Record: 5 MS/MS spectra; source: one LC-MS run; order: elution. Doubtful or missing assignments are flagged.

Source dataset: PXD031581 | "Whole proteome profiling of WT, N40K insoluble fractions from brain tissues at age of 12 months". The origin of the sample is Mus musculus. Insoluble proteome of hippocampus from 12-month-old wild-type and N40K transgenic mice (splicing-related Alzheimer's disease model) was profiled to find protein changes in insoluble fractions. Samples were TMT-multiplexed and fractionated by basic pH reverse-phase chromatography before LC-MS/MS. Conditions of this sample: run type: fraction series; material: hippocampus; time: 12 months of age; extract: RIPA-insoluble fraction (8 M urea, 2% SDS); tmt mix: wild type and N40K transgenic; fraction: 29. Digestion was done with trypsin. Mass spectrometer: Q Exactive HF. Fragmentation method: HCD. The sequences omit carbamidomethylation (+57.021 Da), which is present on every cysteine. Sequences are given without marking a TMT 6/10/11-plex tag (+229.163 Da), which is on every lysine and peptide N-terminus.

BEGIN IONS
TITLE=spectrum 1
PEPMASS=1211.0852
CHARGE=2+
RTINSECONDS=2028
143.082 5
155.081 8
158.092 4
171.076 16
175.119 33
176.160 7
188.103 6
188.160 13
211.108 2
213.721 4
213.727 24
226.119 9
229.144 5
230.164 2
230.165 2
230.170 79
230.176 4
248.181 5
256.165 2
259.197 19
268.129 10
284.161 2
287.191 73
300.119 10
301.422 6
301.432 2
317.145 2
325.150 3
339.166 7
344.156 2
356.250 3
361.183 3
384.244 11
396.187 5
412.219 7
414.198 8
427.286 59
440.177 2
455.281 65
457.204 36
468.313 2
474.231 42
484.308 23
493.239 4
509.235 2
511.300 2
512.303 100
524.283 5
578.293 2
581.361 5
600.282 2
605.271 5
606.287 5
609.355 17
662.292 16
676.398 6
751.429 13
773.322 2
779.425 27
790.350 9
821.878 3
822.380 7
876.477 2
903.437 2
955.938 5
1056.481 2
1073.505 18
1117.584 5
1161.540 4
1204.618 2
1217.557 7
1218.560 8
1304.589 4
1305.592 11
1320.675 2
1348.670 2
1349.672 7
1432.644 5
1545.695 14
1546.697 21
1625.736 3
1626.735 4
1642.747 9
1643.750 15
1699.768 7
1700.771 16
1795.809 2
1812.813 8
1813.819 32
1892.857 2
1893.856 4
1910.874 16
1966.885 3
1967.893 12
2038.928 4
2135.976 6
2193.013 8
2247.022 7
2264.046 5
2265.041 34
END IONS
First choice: GPAGPP[Oxidation]GPP[Oxidation]GASGSP[Oxidation]GLQGMP[Oxidation]GER
Assignment confidence: more likely than not
Other possibilities: n/a
Observed mass: 2420.156 Da
Ions assigned: 175.119: y1, 361.183: y3, 474.231: y4, 605.271: y5, 662.292: y6, 790.350: y7, 903.437: y8, 1073.505: y10, 1217.557: y12, 1304.589: y13, 1432.644: y15, 1545.695: y16, 1642.747: y17, 821.878: y17^2+, 1699.768: y18, 1812.813: y19, 1966.885: y21, 287.191: b1, 384.244: b2, 455.281: b3, 512.303: b4, 609.355: b5, 779.425: b7, 876.477: b8, 1117.584: b11, 1204.618: b12, 1348.670: b14, 158.092: y1-NH3, 344.156: y3-NH3, 457.204: y4-NH3, 773.322: y7-NH3, 1056.481: y10-NH3, 600.282: y12-H2O^2+, 1892.857: y20-NH3, 259.197: a1, 356.250: a2, 427.286: a3, 484.308: a4, 581.361: a5, 751.429: a7, 1320.675: a14, 143.082: internal P[Oxidation]G-CO, 155.081: internal GP, 171.076: internal P[Oxidation]G, 211.108: internal PP[Oxidation], 226.119: internal PAG, 268.129: internal GPP[Oxidation], 284.161: internal P[Oxidation]GL, 300.119: internal P[Oxidation]GE, 325.150: internal GPP[Oxidation]G, 339.166: internal AGPP[Oxidation], 412.219: internal P[Oxidation]GLQ, 493.239: internal PAGPP[Oxidation]G, 509.235: internal P[Oxidation]GPP[Oxidation]GA, 230.170: tag ion, 1218.560: y12 isotope, 1546.697: y16 isotope, 1643.750: y17 isotope, 1893.856: y20-NH3 isotope

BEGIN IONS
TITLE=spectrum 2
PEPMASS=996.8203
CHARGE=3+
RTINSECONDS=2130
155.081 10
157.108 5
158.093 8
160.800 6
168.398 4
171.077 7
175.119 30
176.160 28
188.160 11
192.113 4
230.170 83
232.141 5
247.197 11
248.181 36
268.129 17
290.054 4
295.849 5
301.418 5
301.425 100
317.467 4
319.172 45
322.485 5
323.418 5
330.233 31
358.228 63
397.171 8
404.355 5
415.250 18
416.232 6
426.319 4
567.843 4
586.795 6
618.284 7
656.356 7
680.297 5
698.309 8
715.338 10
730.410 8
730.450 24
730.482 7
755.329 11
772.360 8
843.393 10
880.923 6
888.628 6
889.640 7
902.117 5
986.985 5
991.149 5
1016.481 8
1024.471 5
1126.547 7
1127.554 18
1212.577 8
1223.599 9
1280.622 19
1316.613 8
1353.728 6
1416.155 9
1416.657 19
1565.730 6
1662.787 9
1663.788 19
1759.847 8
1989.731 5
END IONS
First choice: QGPSGSSGERGPPGPMGPP[Oxidation]GLAGPP[Oxidation]GESGR
Assignment confidence: more likely than not
Other possibilities: n/a
Observed mass: 2987.439 Da
Ions assigned: 175.119: y1, 232.141: y2, 319.172: y3, 618.284: y6, 715.338: y7, 772.360: y8, 843.393: y9, 1126.547: y12, 1223.599: y13, 1280.622: y14, 1565.730: y17, 1662.787: y18, 1759.847: y19, 986.985: y21^2+, 358.228: b1, 415.250: b2, 656.356: b5, 1016.481: b9, 586.795: b10^2+, 157.108: y1-H2O, 158.093: y1-NH3, 698.309: y7-NH3, 755.329: y8-NH3, 1212.577: b11-NH3, 330.233: a1, 991.149: precursor-NH3^3+, 268.129: internal GPP[Oxidation], 397.171: internal PP[Oxidation]GE, 230.170: tag ion

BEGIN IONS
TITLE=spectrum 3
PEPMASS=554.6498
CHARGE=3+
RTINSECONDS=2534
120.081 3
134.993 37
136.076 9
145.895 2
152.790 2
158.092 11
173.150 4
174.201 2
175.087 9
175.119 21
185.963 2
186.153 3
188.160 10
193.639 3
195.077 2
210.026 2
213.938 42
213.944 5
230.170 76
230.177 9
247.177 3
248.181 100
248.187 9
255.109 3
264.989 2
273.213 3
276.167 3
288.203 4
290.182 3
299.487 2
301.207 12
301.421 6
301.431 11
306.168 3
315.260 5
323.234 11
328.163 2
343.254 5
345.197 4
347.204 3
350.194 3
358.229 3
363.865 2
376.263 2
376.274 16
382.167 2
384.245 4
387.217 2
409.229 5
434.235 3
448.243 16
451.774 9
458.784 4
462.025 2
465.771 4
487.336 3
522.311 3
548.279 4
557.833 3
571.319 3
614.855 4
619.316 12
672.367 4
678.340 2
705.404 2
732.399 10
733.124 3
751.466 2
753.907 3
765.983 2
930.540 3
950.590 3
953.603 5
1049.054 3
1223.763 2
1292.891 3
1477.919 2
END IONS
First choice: RW[Oxidation]TQLLANSATR
Assignment confidence: more likely than not
Other possibilities: n/a
Observed mass: 1660.928 Da
Ions assigned: 175.119: y1, 276.167: y2, 347.204: y3, 434.235: y4, 548.279: y5, 619.316: y6, 732.399: y7, 193.639: b1^2+, 345.197: b3^2+, 409.229: b4^2+, 930.540: b5, 465.771: b5^2+, 522.311: b6^2+, 557.833: b7^2+, 614.855: b8^2+, 158.092: y1-NH3, 571.319: b2-NH3, 672.367: b3-NH3, 230.170: tag ion

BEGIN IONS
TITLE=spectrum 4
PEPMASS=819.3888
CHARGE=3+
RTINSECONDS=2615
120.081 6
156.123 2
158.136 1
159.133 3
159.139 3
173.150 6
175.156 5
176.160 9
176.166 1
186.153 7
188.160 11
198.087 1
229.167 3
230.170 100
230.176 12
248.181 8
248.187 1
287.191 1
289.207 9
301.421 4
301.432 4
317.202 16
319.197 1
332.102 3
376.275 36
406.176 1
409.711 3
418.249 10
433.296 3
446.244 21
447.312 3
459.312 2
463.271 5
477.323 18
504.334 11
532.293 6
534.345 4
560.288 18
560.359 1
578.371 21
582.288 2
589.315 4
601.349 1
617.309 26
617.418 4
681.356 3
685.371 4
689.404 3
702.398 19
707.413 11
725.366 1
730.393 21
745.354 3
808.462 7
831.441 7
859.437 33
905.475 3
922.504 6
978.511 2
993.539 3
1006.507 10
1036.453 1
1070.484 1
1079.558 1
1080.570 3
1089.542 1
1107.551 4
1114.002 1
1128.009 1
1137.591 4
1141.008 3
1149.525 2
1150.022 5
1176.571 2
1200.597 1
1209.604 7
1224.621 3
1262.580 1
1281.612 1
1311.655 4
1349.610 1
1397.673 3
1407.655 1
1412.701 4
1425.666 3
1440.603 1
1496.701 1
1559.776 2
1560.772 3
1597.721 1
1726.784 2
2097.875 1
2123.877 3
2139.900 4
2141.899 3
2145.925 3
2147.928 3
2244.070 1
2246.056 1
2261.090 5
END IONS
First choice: unassigned
Observed mass: 2455.145 Da

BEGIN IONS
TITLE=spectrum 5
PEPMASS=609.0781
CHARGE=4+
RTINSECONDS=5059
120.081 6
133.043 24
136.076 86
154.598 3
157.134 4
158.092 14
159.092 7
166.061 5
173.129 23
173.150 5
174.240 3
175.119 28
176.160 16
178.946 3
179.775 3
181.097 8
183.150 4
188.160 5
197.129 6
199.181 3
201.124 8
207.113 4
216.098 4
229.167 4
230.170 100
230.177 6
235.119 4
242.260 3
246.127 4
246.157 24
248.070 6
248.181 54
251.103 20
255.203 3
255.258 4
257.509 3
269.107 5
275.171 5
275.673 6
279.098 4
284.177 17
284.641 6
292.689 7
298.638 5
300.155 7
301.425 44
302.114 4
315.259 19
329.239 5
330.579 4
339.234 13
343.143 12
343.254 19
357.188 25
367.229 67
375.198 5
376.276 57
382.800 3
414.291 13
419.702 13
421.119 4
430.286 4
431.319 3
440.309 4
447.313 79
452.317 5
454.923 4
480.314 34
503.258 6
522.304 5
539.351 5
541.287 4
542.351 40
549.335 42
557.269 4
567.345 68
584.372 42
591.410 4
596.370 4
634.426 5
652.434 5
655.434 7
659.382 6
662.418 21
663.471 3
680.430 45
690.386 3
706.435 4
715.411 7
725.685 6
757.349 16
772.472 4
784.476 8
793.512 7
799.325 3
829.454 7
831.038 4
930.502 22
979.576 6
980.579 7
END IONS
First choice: HLSLLADYCSITNMHAK as its M+1 isotope
Assignment confidence: almost certain
Other possibilities: n/a
Theoretical neutral mass: 2431.2758 Da
Observed mass: 2432.283 Da (M+1 peak)
Ions assigned: 376.276: y1, 447.313: y2, 584.372: y3, 292.689: y3^2+, 715.411: y4, 829.454: y5, 930.502: y6, 367.229: b1, 480.314: b2, 567.345: b3, 284.177: b3^2+, 680.430: b4, 793.512: b5, 979.576: b7, 430.286: y2-NH3, 549.335: b3-H2O, 275.171: b3-H2O^2+, 662.418: b4-H2O, 339.234: a1, 452.317: a2, 539.351: a3, 652.434: a4, 173.129: internal LS-CO, 201.124: internal LS, 216.098: internal TN, 248.070: internal CS, 251.103: internal DY-CO, 269.107: internal MH, 279.098: internal DY, 300.155: internal LAD, 133.043: C(cam) immonium, 136.076: Y immonium, 230.170: tag ion, 275.673: b3-H2O^2+ isotope, 980.579: b7 isotope